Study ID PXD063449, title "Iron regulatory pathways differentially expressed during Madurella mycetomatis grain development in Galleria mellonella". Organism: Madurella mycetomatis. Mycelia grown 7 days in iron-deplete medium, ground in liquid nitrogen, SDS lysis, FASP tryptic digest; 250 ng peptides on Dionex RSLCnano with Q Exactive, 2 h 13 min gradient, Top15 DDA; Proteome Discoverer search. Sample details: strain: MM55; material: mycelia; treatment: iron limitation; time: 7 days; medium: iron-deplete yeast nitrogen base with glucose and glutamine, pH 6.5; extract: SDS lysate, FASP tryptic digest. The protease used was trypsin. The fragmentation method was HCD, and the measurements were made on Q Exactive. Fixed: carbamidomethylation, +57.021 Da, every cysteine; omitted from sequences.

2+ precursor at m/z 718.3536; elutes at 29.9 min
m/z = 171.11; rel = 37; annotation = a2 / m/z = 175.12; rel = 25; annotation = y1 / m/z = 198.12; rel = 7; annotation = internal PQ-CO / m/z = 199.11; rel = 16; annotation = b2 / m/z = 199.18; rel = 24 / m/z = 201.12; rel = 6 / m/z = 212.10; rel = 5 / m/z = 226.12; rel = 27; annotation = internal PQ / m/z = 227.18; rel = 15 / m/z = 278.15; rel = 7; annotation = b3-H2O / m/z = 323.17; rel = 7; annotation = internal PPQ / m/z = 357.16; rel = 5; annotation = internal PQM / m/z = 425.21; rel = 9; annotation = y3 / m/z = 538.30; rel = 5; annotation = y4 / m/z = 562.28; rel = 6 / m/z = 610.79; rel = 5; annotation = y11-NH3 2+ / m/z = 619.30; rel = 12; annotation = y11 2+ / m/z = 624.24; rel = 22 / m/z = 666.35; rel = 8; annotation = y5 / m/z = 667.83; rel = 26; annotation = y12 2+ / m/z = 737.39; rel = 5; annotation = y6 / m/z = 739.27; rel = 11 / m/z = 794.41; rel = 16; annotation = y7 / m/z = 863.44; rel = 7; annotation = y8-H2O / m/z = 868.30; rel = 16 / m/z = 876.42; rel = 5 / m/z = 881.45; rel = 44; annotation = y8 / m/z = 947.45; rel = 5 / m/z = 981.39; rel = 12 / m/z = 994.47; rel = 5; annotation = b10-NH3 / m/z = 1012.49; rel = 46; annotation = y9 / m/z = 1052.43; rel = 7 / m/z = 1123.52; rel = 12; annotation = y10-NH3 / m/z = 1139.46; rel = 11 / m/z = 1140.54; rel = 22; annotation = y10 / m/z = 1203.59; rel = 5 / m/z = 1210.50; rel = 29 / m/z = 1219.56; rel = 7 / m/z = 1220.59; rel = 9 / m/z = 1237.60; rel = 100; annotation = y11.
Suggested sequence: TPPQMSGAQLYSR
Assignment confidence: near certain
Other candidates: none found
Modified residues: none; Elemental formula: C61H98N18O20S; Calculated monoisotopic mass: 1434.6925 Da; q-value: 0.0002; Protein: Mitochondrial phosphate carrier protein (MMYC01_208974, A0A175VVD3); Location: 18-30; Measured neutral mass: 1434.693 Da; Order not shown by the fragments: Y11-S12